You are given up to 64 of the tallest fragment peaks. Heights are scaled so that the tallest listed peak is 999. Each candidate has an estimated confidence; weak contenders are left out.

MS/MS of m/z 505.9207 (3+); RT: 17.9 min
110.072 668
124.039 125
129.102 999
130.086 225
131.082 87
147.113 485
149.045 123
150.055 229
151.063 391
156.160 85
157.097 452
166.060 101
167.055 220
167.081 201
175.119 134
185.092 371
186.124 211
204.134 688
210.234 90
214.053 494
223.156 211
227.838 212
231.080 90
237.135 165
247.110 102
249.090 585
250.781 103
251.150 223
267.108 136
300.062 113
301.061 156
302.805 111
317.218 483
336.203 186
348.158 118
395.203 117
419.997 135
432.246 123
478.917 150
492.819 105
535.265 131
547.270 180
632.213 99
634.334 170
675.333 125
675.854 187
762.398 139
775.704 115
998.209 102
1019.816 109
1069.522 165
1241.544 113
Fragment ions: 147.11 is y(1) +K, 204.13 is y(2) +G, 317.22 is y(3) +L, 432.25 is y(4) +D, 547.27 is y(5) +D, 675.33 is y(6) +Q, 1069.52 is y(9) +HEK, 535.27 is y(9)^2+, 634.33 is y(11)^2+ +VV, 249.09 is b(2) +TM[Oxidation], 348.16 is b(3) +V, 129.10 is y(1)-18, 130.09 is y(1)-17, 186.12 is y(2)-18, 185.09 is b(2)-64, 231.08 is b(2)-18, 336.20 is VVH internal, 395.20 is HEK internal, 110.07 is imm H
Rank 1: TM[Oxidation]VVHEKQDDLGK
Certainty: very strong, 99%
Chemical formula: C63H106N18O23S
Explained intensity: 53%
Bonds covered: 9 of 12
Observed mass: 1514.740 Da
Order taken from the database: T1-M2, H5-K7

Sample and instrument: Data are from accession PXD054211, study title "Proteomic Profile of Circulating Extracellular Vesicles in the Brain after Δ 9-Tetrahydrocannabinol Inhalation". The origin of the sample is Rattus norvegicus. Recorded for this sample: strain: Wistar; material: cerebrospinal fluid extracellular vesicles; extract: size-exclusion EV isolation, RIPA lysis, tryptic digest. Proteins were digested with trypsin. The data come from Q Exactive HF-X.